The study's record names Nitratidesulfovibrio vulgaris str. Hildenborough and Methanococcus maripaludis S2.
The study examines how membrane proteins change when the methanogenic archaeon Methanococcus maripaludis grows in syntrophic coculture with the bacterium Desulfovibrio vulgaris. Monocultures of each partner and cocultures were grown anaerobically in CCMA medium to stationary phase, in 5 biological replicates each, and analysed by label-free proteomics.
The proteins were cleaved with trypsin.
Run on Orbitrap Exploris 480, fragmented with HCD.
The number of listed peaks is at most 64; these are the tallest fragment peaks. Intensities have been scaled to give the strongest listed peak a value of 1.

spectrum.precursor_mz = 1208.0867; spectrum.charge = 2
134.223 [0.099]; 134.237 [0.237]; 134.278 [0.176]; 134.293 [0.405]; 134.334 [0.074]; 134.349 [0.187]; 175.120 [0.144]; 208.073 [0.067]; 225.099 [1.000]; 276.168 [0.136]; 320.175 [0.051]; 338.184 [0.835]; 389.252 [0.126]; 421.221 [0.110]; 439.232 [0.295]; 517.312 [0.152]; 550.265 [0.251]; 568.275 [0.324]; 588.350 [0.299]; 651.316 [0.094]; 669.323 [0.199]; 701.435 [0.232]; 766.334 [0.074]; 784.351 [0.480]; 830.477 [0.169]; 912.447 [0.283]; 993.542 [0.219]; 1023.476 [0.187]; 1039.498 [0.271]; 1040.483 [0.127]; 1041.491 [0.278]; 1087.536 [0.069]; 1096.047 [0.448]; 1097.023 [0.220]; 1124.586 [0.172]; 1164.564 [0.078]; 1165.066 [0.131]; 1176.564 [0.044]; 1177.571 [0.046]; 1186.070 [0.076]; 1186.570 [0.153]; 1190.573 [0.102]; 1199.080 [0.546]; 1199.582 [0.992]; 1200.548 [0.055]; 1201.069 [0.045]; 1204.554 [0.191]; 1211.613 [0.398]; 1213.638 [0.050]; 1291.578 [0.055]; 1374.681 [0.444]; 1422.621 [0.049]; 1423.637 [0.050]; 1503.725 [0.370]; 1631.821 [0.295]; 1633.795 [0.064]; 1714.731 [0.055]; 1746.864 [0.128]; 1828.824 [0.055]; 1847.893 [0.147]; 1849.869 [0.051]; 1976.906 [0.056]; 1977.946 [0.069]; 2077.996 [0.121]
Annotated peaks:
175.12 → y1
225.10 → b2
276.17 → y2
320.18 → b3-H2O
338.18 → b3
389.25 → y3
421.22 → b4-H2O
439.23 → b4
517.31 → y4
550.27 → b5-H2O
568.28 → b5
588.35 → y5
651.32 → b6-H2O
669.32 → b6
701.44 → y6
766.33 → b7-H2O
784.35 → b7
830.48 → y7
912.45 → b8
993.54 → y8
1023.48 → b9-H2O
1039.50 → y17(2+)
1041.49 → b9
1096.05 → y18(2+)
1124.59 → y9
1164.56 → y19(2+)
1165.07 → y19(2+) M+1
1176.56 → a10
1177.57 → a10 M+1
1199.08 → p-H2O(2+)
1199.58 → p-H2O(2+) M+1
1204.55 → b10
1211.61 → y10
1291.58 → b11
1374.68 → y11
1422.62 → b12
1503.73 → y12
1631.82 → y13
1714.73 → b14
1847.89 → y15
2078.00 → y17
Putative IDs:
1. SHITETDKEYSMYEIAQITR	confident
PTMs: none
Molecular formula: C104H163N27O37S
Matched intensity: 81%
Cleavages seen: 19 of 19
Precursor neutral mass: 2414.159 Da